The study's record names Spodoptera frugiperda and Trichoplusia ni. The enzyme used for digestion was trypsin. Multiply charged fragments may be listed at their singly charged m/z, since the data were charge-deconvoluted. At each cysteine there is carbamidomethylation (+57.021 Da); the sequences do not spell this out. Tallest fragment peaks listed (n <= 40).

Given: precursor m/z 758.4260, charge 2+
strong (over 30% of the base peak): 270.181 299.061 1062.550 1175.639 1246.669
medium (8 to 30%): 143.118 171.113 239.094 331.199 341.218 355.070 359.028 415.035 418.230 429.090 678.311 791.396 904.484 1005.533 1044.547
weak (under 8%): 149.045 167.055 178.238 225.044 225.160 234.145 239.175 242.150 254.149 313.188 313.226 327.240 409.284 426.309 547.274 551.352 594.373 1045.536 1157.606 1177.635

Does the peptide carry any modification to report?
No, none to report.

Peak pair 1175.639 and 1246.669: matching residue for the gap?
Delta = 71.030; match: alanine (A) (residue mass 71.037).

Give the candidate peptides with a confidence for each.
1. GLVALGTLLMESPSK (prob. 0.99)

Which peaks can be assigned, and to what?
143.118 (a2); 171.113 (b2); 234.145 (y2); 242.150 (int. ALG); 270.181 (b3); 313.188 (y3-H2O); 313.226 (a4); 331.199 (y3); 341.218 (b4); 418.230 (y4); 547.274 (y5); 678.311 (y6); 791.396 (y7); 904.484 (y8); 1005.533 (y9); 1044.547 (y10-H2O); 1062.550 (y10); 1175.639 (y11); 1246.669 (y12)

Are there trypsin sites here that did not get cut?
None present.